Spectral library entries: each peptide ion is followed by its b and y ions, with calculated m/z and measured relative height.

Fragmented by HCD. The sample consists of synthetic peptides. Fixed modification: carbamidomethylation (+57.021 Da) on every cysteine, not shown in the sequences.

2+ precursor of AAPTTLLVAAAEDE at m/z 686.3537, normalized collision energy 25
143.08	79 b(2)
148.06	349 y(1)
263.09	878 y(2)
341.18	35 b(4)
392.13	277 y(3)
442.23	137 b(5)
463.17	401 y(4)
534.20	318 y(5)
555.31	337 b(6)
605.24	1000 y(6)
668.40	543 b(7)
704.31	378 y(7)
767.47	696 b(8)
817.39	180 y(8)
838.50	319 b(9)
909.54	230 b(10)
930.48	32 y(9)
980.58	117 b(11)
1109.62	57 b(12)
1224.65	16 b(13)

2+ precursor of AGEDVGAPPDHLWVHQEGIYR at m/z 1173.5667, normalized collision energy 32
175.12	61 y(1)
258.11	19 b(3)
338.18	37 y(2)
373.14	93 b(4)
508.29	108 y(4)
529.23	17 b(6)
600.26	79 b(7)
637.33	57 y(5)
697.32	17 b(8)
719.37	63 y(11) 2+
765.39	82 y(6)
776.89	19 y(12) 2+
825.41	60 y(13) 2+
873.94	1000 y(14) 2+
902.45	206 y(7)
909.46	53 y(15) 2+
937.97	56 y(16) 2+
987.50	79 y(17) 2+
1001.52	106 y(8)
1046.45	45 b(11)
1159.54	45 b(12)
1187.60	188 y(9)
1300.68	94 y(10)
1345.62	16 b(13)
1437.74	139 y(11)
1444.69	25 b(14)
1552.77	18 y(12)
1649.82	79 y(13)
1746.87	166 y(14)
1874.93	21 y(16)

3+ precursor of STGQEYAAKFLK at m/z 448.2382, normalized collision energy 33
147.11	1000 y(1)
189.09	546 b(2)
260.20	454 y(2)
303.70	73 y(5) 2+
339.22	88 y(6) 2+
407.27	509 y(3)
420.75	186 y(7) 2+
485.27	132 y(8) 2+
535.36	313 y(4)
577.81	360 y(10) 2+
606.40	627 y(5)
677.43	948 y(6)
840.50	771 y(7)
969.54	766 y(8)

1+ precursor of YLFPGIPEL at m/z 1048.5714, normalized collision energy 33
261.14	62 y(2)
277.15	448 b(2)
358.20	1000 y(3)
424.22	70 b(3)
471.28	47 y(4)
578.30	147 b(5)
625.36	132 y(6)
691.38	49 b(6)

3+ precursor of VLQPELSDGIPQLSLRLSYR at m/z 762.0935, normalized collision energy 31
175.12	27 y(1)
213.16	143 b(2)
341.22	96 b(3)
504.30	5 y(8) 2+
616.86	185 y(10) 2+
673.40	6 y(11) 2+
701.91	401 y(12) 2+
759.43	96 y(13) 2+
802.94	214 y(14) 2+
859.48	182 y(15) 2+
924.00	93 y(16) 2+
972.53	1000 y(17) 2+
1036.56	53 y(18) 2+
1232.71	14 y(10)

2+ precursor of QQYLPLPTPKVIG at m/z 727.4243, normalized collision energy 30
189.12	64 y(2)
257.12	432 b(2)
288.19	16 y(3)
356.22	39 y(7) 2+
412.77	9 y(8) 2+
416.29	27 y(4)
420.19	419 b(3)
461.29	40 y(9) 2+
513.34	514 y(5)
517.83	20 y(10) 2+
533.27	145 b(4)
614.39	25 y(6)
630.32	30 b(5)
633.37	20 b(11) 2+
711.44	551 y(7)
743.41	38 b(6)
824.52	55 y(8)
921.58	1000 y(9)
941.51	25 b(8)
1034.66	138 y(10)
1038.56	6 b(9)
1197.72	170 y(11)
1265.73	8 b(11)
1325.78	11 y(12)

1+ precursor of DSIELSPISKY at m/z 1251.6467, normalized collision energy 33
203.07	41 b(2)
310.18	187 y(2)
316.15	174 b(3)
397.21	423 y(3)
445.19	521 b(4)
510.29	40 y(4)
558.28	134 b(5)
607.34	1000 y(5)
645.31	142 b(6)
694.38	282 y(6)
742.36	84 b(7)
807.46	83 y(7)
855.45	35 b(8)
936.50	53 y(8)
942.48	14 b(9)
1049.59	18 y(9)
1070.57	7 b(10)
1136.62	27 y(10)

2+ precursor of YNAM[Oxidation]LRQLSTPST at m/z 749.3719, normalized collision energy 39
120.07	72 y(1)
207.10	378 y(2)
278.11	403 b(2)
304.15	1000 y(3)
349.15	209 b(3)
383.19	18 b(6) 2+
405.20	85 y(4)
447.22	21 b(7) 2+
496.19	36 b(4)
765.37	72 b(6)
889.47	63 y(8)
893.43	57 b(7)
1002.56	96 y(9)
1006.51	43 b(8)
1093.55	52 b(9)
1194.59	69 b(10)
1220.63	10 y(11)

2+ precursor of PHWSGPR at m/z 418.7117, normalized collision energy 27
175.12	104 y(1)
235.12	625 b(2)
272.17	49 y(2)
329.19	23 y(3)
370.19	796 y(6) 2+
416.23	243 y(4)
421.20	29 b(3)
602.30	1000 y(5)
739.36	144 y(6)

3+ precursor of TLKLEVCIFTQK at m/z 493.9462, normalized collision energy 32
147.11	336 y(1)
215.14	268 b(2)
275.17	165 y(2)
293.18	38 b(5) 2+
343.23	45 b(3)
376.22	563 y(3)
456.32	103 b(4)
523.29	1000 y(4)
585.36	390 b(5)
633.35	199 y(10) 2+
636.37	473 y(5)
684.43	339 b(6)
796.40	350 y(6)
844.46	214 b(7)
1137.60	44 y(9)

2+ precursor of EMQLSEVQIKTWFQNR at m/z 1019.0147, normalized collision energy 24
175.12	275 y(1)
389.15	219 b(3)
417.22	257 y(3)
502.23	227 b(4)
564.29	370 y(4)
718.31	174 b(6)
724.89	240 y(11) 2+
750.37	339 y(5)
768.40	240 y(12) 2+
817.38	433 b(7)
824.94	279 y(13) 2+
851.42	900 y(6)
888.97	355 y(14) 2+
945.43	371 b(8)
954.49	429 y(15) 2+
979.51	1000 y(7)
1058.52	281 b(9)
1092.59	482 y(8)
1220.65	754 y(9)
1287.66	278 b(11)
1319.72	338 y(10)
1448.76	337 y(11)
1473.74	229 b(12)
1535.80	511 y(12)

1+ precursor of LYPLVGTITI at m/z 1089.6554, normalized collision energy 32
233.15	258 y(2)
277.15	727 b(2)
374.21	1000 b(3)
487.29	359 b(4)
586.36	118 b(5)
603.37	244 y(6)
643.38	132 b(6)
744.43	178 b(7)
813.51	671 y(8)

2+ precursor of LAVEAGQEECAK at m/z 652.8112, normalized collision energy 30
147.11	105 y(1)
185.13	847 b(2)
218.15	57 y(2)
284.20	282 b(3)
378.18	169 y(3)
411.18	22 y(7) 2+
413.24	139 b(4)
446.70	36 y(8) 2+
484.28	48 b(5)
507.22	178 y(4)
511.22	49 y(9) 2+
560.75	122 y(10) 2+
636.27	208 y(5)
764.32	139 y(6)
798.40	31 b(8)
821.35	840 y(7)
892.38	1000 y(8)
1021.43	711 y(9)
1120.49	286 y(10)
1191.53	120 y(11)